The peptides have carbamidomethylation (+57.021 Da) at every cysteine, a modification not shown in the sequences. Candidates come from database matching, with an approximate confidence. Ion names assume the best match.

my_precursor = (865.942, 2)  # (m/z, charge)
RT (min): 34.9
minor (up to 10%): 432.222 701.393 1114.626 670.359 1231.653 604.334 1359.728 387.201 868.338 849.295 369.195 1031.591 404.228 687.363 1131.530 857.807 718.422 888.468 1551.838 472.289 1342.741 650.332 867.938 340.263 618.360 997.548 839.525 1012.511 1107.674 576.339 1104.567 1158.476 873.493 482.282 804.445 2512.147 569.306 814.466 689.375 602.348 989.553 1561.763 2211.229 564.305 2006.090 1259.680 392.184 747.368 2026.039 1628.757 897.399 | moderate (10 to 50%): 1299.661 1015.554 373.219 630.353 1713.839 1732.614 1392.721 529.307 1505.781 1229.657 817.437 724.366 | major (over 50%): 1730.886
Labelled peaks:
y3 +HGR	369.195
y4 +I	482.282
y5 +S	569.306
y6 +T	670.359
y7 +F	817.437
y8 +A	888.468
y11 +PWQ	1299.661
y11²⁺	650.332
b4	432.222
a4	404.228
Top candidate: LGNFPWQAFTSIHGR (prob. 99%)
Modified residues: none | Chemical formula: C81H115N23O20 | Bonds covered: 7 of 14 | Observed mass: 1729.869 Da | Residues the ladder does not order: L1-F4, P5-Q7, H13-R15

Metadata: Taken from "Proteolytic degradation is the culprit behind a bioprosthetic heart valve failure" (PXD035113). The sample originates from Homo sapiens. Peptides were produced with trypsin as the protease. The experiment used maXis as its mass spectrometer.